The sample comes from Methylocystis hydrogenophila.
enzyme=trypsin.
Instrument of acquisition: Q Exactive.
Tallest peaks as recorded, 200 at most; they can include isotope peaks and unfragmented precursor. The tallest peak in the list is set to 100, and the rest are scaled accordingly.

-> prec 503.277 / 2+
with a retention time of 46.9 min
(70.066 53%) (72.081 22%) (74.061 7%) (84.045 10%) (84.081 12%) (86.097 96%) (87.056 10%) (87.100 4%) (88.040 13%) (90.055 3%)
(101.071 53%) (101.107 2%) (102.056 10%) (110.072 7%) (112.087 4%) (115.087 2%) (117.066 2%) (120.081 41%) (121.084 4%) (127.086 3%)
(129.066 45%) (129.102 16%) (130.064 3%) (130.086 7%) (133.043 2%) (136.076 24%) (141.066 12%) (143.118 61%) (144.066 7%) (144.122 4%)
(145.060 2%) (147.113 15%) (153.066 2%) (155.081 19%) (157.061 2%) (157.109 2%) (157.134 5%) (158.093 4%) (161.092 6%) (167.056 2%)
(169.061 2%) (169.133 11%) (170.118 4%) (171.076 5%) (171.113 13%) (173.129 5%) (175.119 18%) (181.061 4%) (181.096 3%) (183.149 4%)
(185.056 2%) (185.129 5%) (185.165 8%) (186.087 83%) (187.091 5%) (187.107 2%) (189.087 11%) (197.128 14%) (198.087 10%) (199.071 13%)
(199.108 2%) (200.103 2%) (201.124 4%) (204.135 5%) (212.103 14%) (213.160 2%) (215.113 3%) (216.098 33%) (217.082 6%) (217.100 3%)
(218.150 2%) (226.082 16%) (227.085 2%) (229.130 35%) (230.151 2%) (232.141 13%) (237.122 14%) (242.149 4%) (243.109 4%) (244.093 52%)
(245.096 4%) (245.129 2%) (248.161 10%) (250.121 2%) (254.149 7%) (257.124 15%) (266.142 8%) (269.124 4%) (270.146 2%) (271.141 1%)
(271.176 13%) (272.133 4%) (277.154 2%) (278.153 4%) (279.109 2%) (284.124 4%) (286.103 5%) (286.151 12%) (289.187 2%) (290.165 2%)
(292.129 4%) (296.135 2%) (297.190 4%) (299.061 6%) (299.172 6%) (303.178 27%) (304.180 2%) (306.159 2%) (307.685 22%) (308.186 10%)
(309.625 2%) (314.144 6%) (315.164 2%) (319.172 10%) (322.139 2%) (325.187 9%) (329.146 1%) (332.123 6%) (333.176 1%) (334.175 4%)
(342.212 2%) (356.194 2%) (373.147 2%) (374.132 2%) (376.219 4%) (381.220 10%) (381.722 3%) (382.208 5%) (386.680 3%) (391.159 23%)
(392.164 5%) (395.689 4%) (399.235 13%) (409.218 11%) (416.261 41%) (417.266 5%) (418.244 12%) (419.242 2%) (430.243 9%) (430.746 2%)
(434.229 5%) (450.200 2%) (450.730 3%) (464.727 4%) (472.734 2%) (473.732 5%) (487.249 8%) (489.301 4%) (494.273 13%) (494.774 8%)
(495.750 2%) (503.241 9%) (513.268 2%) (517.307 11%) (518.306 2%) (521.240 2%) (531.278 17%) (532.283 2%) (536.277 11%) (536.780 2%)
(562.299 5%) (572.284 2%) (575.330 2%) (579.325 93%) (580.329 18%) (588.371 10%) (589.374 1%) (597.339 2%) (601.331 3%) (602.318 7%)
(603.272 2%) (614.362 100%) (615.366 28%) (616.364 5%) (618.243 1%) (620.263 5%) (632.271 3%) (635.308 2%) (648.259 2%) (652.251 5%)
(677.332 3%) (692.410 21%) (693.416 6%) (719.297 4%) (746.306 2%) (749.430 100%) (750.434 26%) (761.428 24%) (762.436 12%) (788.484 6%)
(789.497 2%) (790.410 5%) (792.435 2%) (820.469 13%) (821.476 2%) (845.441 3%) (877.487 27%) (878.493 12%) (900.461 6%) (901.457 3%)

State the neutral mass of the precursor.
Neutral mass = 2 × (m/z − 1.00728) = 1004.539 Da.

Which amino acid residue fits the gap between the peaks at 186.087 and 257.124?
The difference is 71.037, which corresponds to alanine (A), residue mass 71.037.

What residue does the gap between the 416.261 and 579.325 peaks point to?
Observed 163.064, residue mass 163.063, matched to tyrosine (Y).

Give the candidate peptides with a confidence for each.
  GAGAGLYLAGR	very high, 99%

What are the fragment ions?
m/z 86.097: imm(L/I)
m/z 87.100: imm(L/I) M+1
m/z 101.071: a2
m/z 112.087: imm(R-NH3)
m/z 129.066: b2
m/z 136.076: imm(Y)
m/z 143.118: internal GL-CO
m/z 144.122: internal GL-CO M+1
m/z 157.109: y1-H2O
m/z 157.134: internal LA-CO
m/z 158.093: a3
m/z 171.113: internal GL
m/z 175.119: y1
m/z 185.129: internal LA
m/z 186.087: b3
m/z 187.091: b3 M+1
m/z 200.103: internal AGA
m/z 215.113: y2-NH3
m/z 229.130: a4
m/z 232.141: y2
m/z 242.149: internal AGL
m/z 257.124: b4
m/z 277.154: internal LY
m/z 286.151: y3-NH3
m/z 290.165: y5^2+
m/z 296.135: b5-H2O
m/z 299.172: internal GAGL
m/z 303.178: y3
m/z 304.180: y3 M+1
m/z 314.144: b5
m/z 334.175: internal GLY
m/z 399.235: y4-NH3
m/z 409.218: b6-H2O
m/z 416.261: y4
m/z 417.266: y4 M+1
m/z 494.273: precursor-H2O^2+
m/z 494.774: precursor-H2O^2+ M+1
m/z 562.299: y5-NH3
m/z 572.284: b7-H2O
m/z 579.325: y5
m/z 580.329: y5 M+1
m/z 692.410: y6
m/z 693.416: y6 M+1
m/z 749.430: y7
m/z 750.434: y7 M+1
m/z 820.469: y8
m/z 821.476: y8 M+1
m/z 877.487: y9
m/z 878.493: y9 M+1

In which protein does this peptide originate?
Methylmalonyl-CoA mutase (EHO51_09780, A0A3G8M5I1, Methylocystis rosea), residues 576 to 586; it is shared, with other genes numbering 1.

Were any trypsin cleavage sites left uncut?
There are none.